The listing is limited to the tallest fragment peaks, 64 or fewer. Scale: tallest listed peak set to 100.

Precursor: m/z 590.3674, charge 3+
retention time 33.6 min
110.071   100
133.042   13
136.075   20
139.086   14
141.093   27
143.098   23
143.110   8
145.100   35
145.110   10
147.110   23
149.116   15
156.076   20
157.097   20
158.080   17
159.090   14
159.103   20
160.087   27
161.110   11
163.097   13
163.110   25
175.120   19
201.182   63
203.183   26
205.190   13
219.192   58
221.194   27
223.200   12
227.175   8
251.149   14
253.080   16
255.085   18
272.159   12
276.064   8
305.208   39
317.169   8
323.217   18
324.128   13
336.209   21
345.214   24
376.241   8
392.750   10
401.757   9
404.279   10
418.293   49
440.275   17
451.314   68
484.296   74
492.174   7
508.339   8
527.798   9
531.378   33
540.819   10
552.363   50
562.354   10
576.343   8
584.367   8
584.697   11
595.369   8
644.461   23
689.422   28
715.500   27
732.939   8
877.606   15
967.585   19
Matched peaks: immonium H 110.071; b6(2+) 484.296; y1 451.314; y2 552.363; b1 418.293; b2 531.378; y3 689.422; b4 715.500; y3(2+) 345.214; b3 644.461; y3-H2O(2+) 336.209; b6 967.585; int. IH 251.149; int. AHD 324.128; precursor-H2O(3+) M+1 584.697; y4-H2O(2+) 392.750; y6(2+) 527.798; y4(2+) 401.757; precursor-H2O(3+) 584.367; int. LI 227.175
Matches:
* (itraq8)-ILIAHDIHTK(itraq8)	0.99
Modified residues: an iTRAQ 8-plex tag on the N-terminus and an iTRAQ 8-plex tag on K10
Elemental formula: C67[13C]14H137N21[15N]2O20
Monoisotopic mass: 1768.0821 Da
Precursor error: -1.0 ppm
Matched intensity: 43%
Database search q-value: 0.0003
Source protein: Putative phosphotriesterase-related protein (C7M84_014984, A0A3R7LYV0)
Position in protein: 293-302
Protein's organism: Penaeus vannamei
Precursor neutral mass: 1768.080 Da

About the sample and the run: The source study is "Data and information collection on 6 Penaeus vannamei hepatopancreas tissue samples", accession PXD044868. In terms of species, the sample is from Penaeus vannamei. Recorded for this sample: material: hepatopancreas; treatment: white spot syndrome virus infection; time: 12 h post infection. Digestion was done with trypsin. MS/MS acquired on Q Exactive HF.